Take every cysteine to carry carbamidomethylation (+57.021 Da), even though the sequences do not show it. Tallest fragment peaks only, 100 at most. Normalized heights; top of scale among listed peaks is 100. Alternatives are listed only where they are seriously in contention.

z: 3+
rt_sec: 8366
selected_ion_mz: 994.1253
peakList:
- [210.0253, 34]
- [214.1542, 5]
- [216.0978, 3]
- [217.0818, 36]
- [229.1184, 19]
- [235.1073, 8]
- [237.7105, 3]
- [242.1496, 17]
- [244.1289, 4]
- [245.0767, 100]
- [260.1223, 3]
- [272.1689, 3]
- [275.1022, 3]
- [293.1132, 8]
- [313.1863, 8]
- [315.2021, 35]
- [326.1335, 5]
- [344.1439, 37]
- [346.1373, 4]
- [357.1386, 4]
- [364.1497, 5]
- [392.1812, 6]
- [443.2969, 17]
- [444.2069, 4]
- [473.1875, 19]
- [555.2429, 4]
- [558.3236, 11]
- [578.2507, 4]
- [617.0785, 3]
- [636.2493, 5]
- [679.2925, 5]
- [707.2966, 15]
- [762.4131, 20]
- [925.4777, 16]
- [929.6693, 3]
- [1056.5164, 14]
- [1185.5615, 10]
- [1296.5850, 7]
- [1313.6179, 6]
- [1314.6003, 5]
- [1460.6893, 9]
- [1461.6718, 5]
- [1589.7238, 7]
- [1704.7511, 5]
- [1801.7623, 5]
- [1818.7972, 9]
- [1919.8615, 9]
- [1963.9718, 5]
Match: DEVEYALQLTNDEFQEMYGFDKPAK
Assignment confidence: 99%
Modified residues: none; Theoretical neutral mass: 2979.3484 Da; Precursor error: +1.9 ppm; Bonds covered: 17 of 24; Source protein: Rhodanese domain-containing protein (LtaPh_3035700, A0A640KTV9); Protein's organism: Leishmania tarentolae; Neutral mass: 2979.354 Da
Annotated peaks:
315.2021  y3
443.2969  y4
558.3236  y5
762.4131  y7
925.4777  y8
1056.5164  y9
1185.5615  y10
1313.6179  y11
1460.6893  y12
1589.7238  y13
1704.7511  y14
1818.7972  y15
1919.8615  y16
245.0767  b2
344.1439  b3
473.1875  b4
636.2493  b5
1296.5850  y11-NH3
1801.7623  y15-NH3
326.1335  b3-H2O
217.0818  a2
214.1542  int. LQ-CO
216.0978  int. TN
229.1184  int. EV
235.1073  int. YA
242.1496  int. LQ
244.1289  int. DK
275.1022  int. EY-H2O
293.1132  int. EY
313.1863  int. ALQ
346.1373  int. EYA-H2O
364.1497  int. EYA
392.1812  int. VEY
444.2069  int. LTND

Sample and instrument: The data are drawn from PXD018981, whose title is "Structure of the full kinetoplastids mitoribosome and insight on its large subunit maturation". The study covers Leishmania tarentolae and Trypanosoma cruzi cruzi. The proteins underwent trypsin digestion. Tandem mass spectra were obtained on Q Exactive by means of HCD fragmentation.